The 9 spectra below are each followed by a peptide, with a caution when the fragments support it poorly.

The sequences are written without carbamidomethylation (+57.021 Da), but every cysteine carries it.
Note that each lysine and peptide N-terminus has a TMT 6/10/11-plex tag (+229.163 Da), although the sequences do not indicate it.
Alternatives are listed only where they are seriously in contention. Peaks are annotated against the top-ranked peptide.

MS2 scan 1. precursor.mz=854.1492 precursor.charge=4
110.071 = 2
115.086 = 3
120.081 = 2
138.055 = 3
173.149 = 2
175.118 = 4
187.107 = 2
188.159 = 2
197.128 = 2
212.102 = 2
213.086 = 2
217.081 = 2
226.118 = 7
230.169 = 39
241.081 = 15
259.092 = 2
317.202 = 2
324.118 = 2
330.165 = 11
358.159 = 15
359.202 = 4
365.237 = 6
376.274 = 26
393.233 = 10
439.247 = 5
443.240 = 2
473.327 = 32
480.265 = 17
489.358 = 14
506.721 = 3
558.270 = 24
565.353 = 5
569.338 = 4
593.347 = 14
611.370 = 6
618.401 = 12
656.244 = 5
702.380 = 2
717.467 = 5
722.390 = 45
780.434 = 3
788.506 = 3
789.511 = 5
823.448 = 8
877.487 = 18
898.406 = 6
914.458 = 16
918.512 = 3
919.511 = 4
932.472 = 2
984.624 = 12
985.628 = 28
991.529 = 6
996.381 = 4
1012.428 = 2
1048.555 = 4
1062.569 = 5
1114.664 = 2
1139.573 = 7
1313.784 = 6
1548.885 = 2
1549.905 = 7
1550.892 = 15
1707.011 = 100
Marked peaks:
175.118	y1
230.169	tag ion
317.202	b1
359.202	y3
439.247	y8(2+)
443.240	b3-H3PO4
558.270	b4-H3PO4
569.338	y5
656.244	b4
780.434	y7
877.487	y8
898.406	b7-H3PO4
991.529	y9
996.381	b7
1062.569	y10
Leading candidate: SGS(+79.97)DPQDINEQEESEVNAIANPPNPLPSR
Probability: 85%
Next best: something unlisted (prob. 15%)
Elemental formula: C136[13C]4H223N39[15N]O57P
Calculated mass: 3412.5623 Da
Precursor error: +1.6 ppm
Explained intensity: 21%
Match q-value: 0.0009
Organism: Homo sapiens
Precursor neutral mass: 3412.568 Da

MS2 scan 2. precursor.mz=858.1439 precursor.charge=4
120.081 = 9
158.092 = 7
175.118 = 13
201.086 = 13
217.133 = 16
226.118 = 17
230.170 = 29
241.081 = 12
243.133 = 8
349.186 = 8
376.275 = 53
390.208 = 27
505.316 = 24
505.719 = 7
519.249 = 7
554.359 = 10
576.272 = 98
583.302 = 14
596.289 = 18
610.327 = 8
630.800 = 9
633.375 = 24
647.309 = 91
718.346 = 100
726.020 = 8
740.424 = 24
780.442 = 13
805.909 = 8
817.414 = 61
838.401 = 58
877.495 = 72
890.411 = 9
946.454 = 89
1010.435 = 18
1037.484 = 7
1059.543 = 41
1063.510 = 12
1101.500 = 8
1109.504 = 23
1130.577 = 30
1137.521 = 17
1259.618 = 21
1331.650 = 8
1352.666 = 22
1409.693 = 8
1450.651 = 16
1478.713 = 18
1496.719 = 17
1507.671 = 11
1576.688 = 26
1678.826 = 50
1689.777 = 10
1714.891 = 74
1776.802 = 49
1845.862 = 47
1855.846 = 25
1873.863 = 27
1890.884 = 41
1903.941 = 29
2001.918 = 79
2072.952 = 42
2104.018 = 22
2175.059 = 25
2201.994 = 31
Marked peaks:
158.092	y1-NH3
175.118	y1
201.086	int AE
226.118	int PQ
230.170	tag ion
243.133	int IE
390.208	y4
519.249	y5
554.359	b3-H3PO4
576.272	y6
596.289	b8(2+)
630.800	b9-H2O(2+)
647.309	y7
718.346	y8
740.424	b5-H3PO4
817.414	y9
838.401	b5
946.454	y10
1059.543	y11
1063.510	b7
1101.500	b19-H3PO4(2+)
1130.577	y12
1259.618	y13
1352.666	b11-H3PO4
1409.693	b12-H3PO4
1450.651	b11
1496.719	b13-H3PO4
1507.671	b12
1576.688	b13-H2O
1689.777	b14-H2O
1776.802	b15-H3PO4
1873.863	b16-H3PO4
2001.918	b17-H3PO4
2072.952	b18-H3PO4
2201.994	b19-H3PO4
Leading candidate: RVS(+79.97)GEPQQSGDGSLS(+79.97)PQAEAIEVAAGESAGR
Probability: 80%
Next best: RVS(+79.97)GEPQQSGDGS(+79.97)LSPQAEAIEVAAGESAGR (prob. 20%)
These differ only in where the modification sits.
Organism: Homo sapiens
Precursor neutral mass: 3428.546 Da

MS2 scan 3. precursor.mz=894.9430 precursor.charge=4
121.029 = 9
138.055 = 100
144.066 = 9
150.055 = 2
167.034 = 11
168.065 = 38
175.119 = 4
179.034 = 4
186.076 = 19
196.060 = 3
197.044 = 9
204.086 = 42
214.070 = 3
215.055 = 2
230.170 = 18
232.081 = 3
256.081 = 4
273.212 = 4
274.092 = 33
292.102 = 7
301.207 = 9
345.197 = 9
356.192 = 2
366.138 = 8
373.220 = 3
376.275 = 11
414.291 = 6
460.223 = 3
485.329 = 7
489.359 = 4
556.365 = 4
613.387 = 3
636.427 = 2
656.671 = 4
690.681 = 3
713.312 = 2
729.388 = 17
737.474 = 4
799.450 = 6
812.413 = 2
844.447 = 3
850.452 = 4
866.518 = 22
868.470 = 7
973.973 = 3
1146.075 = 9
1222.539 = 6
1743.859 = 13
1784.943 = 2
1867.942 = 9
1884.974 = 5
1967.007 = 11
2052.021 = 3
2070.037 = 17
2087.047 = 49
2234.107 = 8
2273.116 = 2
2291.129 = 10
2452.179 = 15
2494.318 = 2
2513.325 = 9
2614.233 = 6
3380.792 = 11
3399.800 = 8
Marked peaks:
175.119	y1
230.170	tag ion
273.212	a1
301.207	b1
356.192	y3-NH3
373.220	y3
414.291	b2
485.329	b3
556.365	b4
613.387	b5
729.388	y7
799.450	b7
850.452	y18-H3PO4(2+)
868.470	b8-H3PO4
2087.047	b16-NH3
Leading candidate: ALAAGADS(+79.97)PKTEEARPSPAPGPGT(+79.97)PTGTPTR
Probability: 75%
Next best: ALAAGADS(+79.97)PKTEEARPS(+79.97)PAPGPGTPTGTPTR (prob. 10%); something unlisted (prob. 15%)
These differ only in where the modification sits.
Organism: Homo sapiens
Precursor neutral mass: 3575.743 Da

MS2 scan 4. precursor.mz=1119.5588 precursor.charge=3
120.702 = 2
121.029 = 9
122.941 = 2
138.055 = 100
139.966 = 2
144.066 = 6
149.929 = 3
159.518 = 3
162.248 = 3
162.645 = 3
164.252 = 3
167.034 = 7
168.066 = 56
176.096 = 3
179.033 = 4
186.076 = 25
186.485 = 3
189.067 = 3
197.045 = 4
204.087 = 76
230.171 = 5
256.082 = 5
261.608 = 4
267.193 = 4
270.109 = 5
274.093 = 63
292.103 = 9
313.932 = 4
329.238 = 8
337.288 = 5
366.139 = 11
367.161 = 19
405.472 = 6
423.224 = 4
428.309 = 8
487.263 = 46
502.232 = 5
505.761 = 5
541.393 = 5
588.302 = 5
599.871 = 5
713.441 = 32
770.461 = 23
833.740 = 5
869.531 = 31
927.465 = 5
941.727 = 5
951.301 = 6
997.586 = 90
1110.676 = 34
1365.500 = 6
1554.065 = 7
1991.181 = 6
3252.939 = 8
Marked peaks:
230.171	tag ion
270.109	int PGD
329.238	b1
367.161	int PPGD
428.309	b2
487.263	y5
541.393	b3
588.302	y6
713.441	b5
770.461	b6
869.531	b7
997.586	b8
1110.676	b9
Leading candidate: VVLGDGVQLPPGDYSTTPGGTLFS(+79.97)TTPGGTR
Probability: 30%
Next best: VVLGDGVQLPPGDYSTTPGGTLFST(+79.97)TPGGTR (prob. 15%); VVLGDGVQLPPGDYSTTPGGT(+79.97)LFSTTPGGTR (prob. 10%); VVLGDGVQLPPGDYSTT(+79.97)PGGTLFSTTPGGTR (prob. 10%); something unlisted (prob. 35%)
These differ only in where the modification sits.
Precursor neutral mass: 3355.655 Da

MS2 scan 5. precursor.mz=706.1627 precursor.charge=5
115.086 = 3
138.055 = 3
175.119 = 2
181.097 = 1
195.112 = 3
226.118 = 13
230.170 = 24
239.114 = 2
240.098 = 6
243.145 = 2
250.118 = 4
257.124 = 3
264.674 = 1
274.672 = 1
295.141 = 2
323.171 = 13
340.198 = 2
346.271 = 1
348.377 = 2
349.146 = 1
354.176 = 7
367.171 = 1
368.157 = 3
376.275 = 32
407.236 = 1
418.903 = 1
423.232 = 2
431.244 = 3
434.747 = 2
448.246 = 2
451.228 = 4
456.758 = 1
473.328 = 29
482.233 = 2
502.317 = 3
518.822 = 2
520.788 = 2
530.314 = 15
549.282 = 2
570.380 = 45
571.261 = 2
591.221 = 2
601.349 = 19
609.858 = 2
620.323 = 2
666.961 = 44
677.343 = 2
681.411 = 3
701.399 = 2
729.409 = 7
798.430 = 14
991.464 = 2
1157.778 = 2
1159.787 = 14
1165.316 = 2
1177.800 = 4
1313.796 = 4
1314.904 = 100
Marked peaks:
230.170	tag ion
323.171	int QPP
354.176	int PQQ
376.275	y1
431.244	b3
451.228	int PQQP
473.328	y2
482.233	int PQQQ
502.317	a4
530.314	b4
570.380	y3
601.349	b5
609.858	y9(2+)
729.409	b6
798.430	b7-H3PO4
Leading candidate: GSGVAQS(+79.97)PQQPPPQQQQQQPPQQPTPPK
Probability: 90%
Next best: n/a
Elemental formula: C144[13C]8H243N42[15N]2O50P
Calculated mass: 3525.7771 Da
Precursor error: -0.0 ppm
Explained intensity: 46%
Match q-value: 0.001
Organism: Homo sapiens
Precursor neutral mass: 3525.777 Da

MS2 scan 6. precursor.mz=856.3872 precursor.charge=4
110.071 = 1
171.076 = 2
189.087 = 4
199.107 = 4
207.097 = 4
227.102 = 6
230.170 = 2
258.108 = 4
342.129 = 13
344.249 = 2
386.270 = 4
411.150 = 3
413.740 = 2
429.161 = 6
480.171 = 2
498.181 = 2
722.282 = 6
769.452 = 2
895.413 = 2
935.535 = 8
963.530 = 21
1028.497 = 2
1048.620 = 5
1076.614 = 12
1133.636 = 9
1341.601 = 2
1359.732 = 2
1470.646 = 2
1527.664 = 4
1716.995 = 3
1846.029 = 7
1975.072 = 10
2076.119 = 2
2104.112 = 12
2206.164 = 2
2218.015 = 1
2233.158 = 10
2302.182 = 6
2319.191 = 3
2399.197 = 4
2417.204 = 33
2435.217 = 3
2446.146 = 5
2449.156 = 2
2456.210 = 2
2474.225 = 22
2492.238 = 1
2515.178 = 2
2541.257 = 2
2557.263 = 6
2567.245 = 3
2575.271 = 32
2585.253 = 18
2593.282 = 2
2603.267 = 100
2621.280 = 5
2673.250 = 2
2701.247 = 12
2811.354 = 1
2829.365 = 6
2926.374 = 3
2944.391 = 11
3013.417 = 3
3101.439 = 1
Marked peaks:
110.071	Imm-H
189.087	y2-H2O
199.107	int PE-CO
207.097	y2
227.102	int PE
230.170	tag ion
342.129	int PED
386.270	b1
413.740	b6(2+)
429.161	int PEDS
722.282	y7
769.452	b5
935.535	a7
963.530	b7
1048.620	a8
1076.614	b8
1133.636	b9
1359.732	b11
1716.995	b12
1846.029	b13
1975.072	b14
2076.119	a15
2104.112	b15
2233.158	b16
2302.182	b17-H3PO4
2417.204	b18-H3PO4
2474.225	b19-H3PO4
2515.178	b18
2603.267	b20-H3PO4
2673.250	a20
2701.247	b20
2829.365	b22-H3PO4
2944.391	b23-H3PO4
Leading candidate: RPGTQGHLGPEKEEEES(+79.97)DGEPEDSSTS
Probability: 99%
Next best: n/a
Elemental formula: C131[13C]8H219N36[15N]2O60P
Calculated mass: 3421.5200 Da
Precursor error: -0.1 ppm
Explained intensity: 73%
Organism: Homo sapiens
Precursor neutral mass: 3421.520 Da

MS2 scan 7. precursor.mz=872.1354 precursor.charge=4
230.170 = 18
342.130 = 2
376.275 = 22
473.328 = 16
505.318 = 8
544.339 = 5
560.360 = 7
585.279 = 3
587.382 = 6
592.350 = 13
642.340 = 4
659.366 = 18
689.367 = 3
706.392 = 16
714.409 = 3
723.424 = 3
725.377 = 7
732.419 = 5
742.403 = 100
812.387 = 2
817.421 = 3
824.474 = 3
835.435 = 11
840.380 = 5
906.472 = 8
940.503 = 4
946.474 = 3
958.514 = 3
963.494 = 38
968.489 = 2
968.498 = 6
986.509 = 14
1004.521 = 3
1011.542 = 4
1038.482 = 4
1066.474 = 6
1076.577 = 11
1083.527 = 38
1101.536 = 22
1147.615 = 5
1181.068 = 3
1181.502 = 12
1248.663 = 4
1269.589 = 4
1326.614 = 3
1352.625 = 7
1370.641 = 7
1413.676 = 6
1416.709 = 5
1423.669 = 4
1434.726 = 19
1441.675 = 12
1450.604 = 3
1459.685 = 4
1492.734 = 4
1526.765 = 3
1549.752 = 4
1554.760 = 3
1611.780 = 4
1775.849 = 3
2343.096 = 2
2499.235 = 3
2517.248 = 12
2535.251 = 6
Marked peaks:
230.170	tag ion
376.275	y1
473.328	y2
560.360	y3
706.392	y4-NH3
723.424	y4
824.474	y5
1492.734	b10-H3PO4
Leading candidate: IERDS(+79.97)REHEEPTTS(+79.97)EM(+15.99)AEETYSPK
Probability: 30%
Next best: IERDS(+79.97)REHEEPTT(+79.97)SEM(+15.99)AEETYSPK (prob. 20%); IERDS(+79.97)REHEEPT(+79.97)TSEM(+15.99)AEETYSPK (prob. 20%); IERDSREHEEPTT(+79.97)S(+79.97)EM(+15.99)AEETYSPK (prob. 5%); something unlisted (prob. 25%)
These differ only in where the modification sits.
Precursor neutral mass: 3484.512 Da

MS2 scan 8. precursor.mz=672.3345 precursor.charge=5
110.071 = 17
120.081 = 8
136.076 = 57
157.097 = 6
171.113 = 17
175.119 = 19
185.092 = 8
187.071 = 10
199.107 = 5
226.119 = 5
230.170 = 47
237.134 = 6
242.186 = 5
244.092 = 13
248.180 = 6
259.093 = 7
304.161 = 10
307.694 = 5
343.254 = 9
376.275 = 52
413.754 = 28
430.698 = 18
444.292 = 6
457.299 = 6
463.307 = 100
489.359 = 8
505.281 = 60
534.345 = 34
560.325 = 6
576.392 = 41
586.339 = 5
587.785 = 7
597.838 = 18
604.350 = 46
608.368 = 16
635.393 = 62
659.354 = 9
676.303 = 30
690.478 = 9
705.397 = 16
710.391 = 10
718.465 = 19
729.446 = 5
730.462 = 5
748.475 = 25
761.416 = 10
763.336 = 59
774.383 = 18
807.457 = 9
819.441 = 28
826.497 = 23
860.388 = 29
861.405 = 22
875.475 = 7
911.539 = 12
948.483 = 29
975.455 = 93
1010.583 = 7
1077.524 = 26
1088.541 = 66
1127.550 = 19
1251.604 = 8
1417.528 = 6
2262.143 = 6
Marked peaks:
110.071	Imm-H
136.076	Imm-Y
175.119	y1
230.170	tag ion
244.092	int GGE
304.161	y2
430.698	y7(2+)
505.281	b3
586.339	b4-H2O
604.350	b4
676.303	y5
705.397	b5
763.336	y6
774.383	y14-H2O(2+)
819.441	b7
860.388	y7
948.483	b8
1077.524	b9
1127.550	y10
Leading candidate: SSTVTGGEEPTPSVAYVHTTPGLPSGWEER
Probability: 90%
Next best: n/a
Elemental formula: C144[13C]4H226N37[15N]O51
Calculated mass: 3356.6364 Da
Precursor error: -0.1 ppm
Explained intensity: 39%
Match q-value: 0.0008
Organism: Homo sapiens
Precursor neutral mass: 3356.636 Da

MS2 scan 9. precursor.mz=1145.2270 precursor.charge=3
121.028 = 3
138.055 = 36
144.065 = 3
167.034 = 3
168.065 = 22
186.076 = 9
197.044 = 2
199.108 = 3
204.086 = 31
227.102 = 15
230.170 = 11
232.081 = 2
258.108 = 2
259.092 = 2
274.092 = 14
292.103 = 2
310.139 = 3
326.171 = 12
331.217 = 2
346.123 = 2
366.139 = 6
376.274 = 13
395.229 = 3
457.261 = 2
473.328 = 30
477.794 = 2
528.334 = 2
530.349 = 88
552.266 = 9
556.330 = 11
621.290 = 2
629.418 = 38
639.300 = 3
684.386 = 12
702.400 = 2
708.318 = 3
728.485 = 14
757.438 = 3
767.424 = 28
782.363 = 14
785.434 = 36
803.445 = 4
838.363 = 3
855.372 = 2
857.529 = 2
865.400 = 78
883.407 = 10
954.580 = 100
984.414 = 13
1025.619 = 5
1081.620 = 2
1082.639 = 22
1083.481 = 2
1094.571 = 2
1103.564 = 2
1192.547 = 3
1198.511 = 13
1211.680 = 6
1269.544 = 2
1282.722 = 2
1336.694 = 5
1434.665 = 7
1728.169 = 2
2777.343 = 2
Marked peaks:
199.108	int TP
227.102	int PE
230.170	tag ion
258.108	int DAA
259.092	int EE
310.139	int PPD
326.171	int PDL
331.217	b1
346.123	int SEE
376.274	y1
457.261	b3-H3PO4
473.328	y2
477.794	y7(2+)
530.349	y3
552.266	int PPDLE
556.330	b4-H3PO4
629.418	y4
639.300	int PPDLES
684.386	b5-H3PO4
728.485	y5
782.363	b5
785.434	b6-H3PO4
857.529	y6
865.400	b6-H2O
883.407	b6
954.580	y7
1025.619	y8
1082.639	y9
1094.571	b9-H3PO4
1192.547	b9
1211.680	y10
1282.722	y11
1336.694	b11-H3PO4
1434.665	b11
Leading candidate: TGS(+79.97)VQTPPDLESSEEVDAAEGAPEVVGPK
Probability: 98%
Next best: n/a
Elemental formula: C138[13C]8H236N33[15N]2O57P
Calculated mass: 3432.6591 Da
Precursor error: +0.0 ppm
Explained intensity: 72%
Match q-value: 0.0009
Organism: Homo sapiens
Precursor neutral mass: 3432.659 Da

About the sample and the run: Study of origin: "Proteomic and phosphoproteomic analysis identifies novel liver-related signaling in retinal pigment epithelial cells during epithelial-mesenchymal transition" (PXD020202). The biological source of the sample is Homo sapiens. Urea lysis, reduction/alkylation, trypsin digestion, TMT 10-plex labelling, high-pH reversed-phase fractionation (24 global, 12 Fe3+-IMAC phospho fractions), nano C18 LC on Q Exactive, data-dependent HCD top 12. Protease: trypsin. Spectrometer: Q Exactive. Fragment peaks have been charge-reduced to 1+ wherever their charge could be determined.